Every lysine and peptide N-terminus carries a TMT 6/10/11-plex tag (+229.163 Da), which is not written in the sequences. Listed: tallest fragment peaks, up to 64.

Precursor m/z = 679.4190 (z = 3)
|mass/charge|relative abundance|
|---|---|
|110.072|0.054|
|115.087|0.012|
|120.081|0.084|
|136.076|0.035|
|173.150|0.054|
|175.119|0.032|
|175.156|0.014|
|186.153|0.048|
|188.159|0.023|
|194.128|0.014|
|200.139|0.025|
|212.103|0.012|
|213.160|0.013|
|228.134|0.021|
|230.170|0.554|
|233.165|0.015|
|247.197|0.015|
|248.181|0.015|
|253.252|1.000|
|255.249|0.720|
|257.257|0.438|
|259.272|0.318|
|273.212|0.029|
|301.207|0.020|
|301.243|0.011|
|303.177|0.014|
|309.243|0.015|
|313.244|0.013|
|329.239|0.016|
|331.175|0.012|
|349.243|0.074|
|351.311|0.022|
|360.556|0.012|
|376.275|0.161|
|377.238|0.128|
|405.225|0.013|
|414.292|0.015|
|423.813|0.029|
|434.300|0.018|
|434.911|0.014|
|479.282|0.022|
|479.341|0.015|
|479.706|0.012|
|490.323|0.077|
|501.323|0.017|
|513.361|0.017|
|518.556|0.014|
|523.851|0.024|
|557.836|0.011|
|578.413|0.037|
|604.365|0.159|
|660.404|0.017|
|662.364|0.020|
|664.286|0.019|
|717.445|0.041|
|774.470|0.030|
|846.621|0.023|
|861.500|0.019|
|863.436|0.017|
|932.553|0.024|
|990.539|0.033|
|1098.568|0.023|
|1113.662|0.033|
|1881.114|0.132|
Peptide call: FLNIGSEAELKK
Estimated confidence: near certain
Modified residues: only the fixed ones | Chemical formula: C85[13C]12H161N18[15N]3O25 | Calculated monoisotopic mass: 2035.2286 Da | Mass error: +3.2 ppm | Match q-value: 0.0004
Identified fragments: 120.081 immonium F, 230.170 cleaved tag, 349.243 a1, 376.275 y1, 377.238 b1, 423.813 y3++, 490.323 b2, 523.851 y5++, 604.365 b3, 660.404 y8++, 717.445 b4, 774.470 b5, 846.621 y3, 861.500 b6, 990.539 b7

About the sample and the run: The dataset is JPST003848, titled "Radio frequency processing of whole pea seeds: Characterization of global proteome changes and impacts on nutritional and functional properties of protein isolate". Source species: Lathyrus oleraceus subsp. oleraceus. The sample: material: seed protein isolate. Digestion of the proteins employed trypsin. Source instrument: Q Exactive.